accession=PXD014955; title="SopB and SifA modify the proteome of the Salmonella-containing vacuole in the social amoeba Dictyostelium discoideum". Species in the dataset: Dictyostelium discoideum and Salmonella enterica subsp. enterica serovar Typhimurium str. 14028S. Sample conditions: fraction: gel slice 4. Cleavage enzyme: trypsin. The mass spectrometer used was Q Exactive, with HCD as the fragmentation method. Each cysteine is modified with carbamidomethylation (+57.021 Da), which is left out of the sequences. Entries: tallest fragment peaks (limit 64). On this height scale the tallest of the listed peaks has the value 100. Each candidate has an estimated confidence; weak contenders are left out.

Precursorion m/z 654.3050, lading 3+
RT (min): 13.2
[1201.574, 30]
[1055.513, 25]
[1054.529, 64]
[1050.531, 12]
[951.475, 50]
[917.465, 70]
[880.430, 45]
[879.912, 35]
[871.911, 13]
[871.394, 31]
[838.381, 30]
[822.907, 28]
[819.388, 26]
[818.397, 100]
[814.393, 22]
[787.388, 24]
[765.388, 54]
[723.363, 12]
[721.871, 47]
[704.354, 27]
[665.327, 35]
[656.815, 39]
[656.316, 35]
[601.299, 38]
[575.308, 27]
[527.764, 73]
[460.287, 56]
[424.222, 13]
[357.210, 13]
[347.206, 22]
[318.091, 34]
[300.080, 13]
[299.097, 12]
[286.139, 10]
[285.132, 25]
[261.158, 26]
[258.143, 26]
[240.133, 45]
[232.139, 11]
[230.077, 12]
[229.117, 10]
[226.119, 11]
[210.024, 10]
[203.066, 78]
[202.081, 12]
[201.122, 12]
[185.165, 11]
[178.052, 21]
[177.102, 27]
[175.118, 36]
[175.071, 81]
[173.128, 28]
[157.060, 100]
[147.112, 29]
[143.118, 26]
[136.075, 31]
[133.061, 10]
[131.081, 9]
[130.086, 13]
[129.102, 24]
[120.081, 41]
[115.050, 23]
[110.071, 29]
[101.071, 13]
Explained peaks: y1 (175.118), y3 (347.206), y4 (460.287), y5 (575.308), y6 (704.354), y7 (818.397), y8 (917.465), y9 (1054.529), y9²⁺ (527.764), y10²⁺ (601.299), y11²⁺ (665.327), y12²⁺ (721.871), y13²⁺ (765.388), y15²⁺ (879.912), b2 (203.066), b3 (318.091), y11-H2O²⁺ (656.316), y11-NH3²⁺ (656.815), b3-H2O (300.080), a2 (175.071), internal SL-CO (173.128), internal SL (201.122), internal NS (202.081), internal DI (229.117), internal DN (230.077), internal FH (285.132), imm Q (101.071), imm H (110.071), imm F (120.081)
Interpretation: SDDNSLQFHVNEDIATR
Probability correct: 0.99
Could also be: none found
Modifications: none
Elemental formula: C81H125N25O32
Intensity explained: 58%
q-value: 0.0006
Measured neutral mass: 1959.893 Da